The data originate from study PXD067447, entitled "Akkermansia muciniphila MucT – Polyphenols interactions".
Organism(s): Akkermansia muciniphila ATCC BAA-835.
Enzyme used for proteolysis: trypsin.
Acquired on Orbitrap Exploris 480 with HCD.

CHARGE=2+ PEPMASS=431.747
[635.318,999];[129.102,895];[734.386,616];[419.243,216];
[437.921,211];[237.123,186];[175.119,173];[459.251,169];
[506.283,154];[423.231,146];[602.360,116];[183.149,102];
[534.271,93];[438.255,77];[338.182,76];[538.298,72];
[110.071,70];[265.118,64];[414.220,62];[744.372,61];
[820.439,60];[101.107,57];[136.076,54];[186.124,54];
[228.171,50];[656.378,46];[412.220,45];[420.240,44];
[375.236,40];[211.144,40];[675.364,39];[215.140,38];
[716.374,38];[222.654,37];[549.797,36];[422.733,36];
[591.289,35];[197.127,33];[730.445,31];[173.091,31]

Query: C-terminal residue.
That is arginine (R).

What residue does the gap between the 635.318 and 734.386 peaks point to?
Gap: 99.068 | Match: valine (V) | Residue mass: 99.068

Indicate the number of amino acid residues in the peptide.
A total of 7 residues.

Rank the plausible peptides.
KVTDMLR
Posterior probability: 0.99

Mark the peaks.
635.318 y5; 734.386 y6; 419.243 y3; 175.119 y1; 423.231 prec-NH3²⁺; 534.271 y4; 101.107 a1; 228.171 b2; 211.144 b2-NH3; 716.374 y6-H2O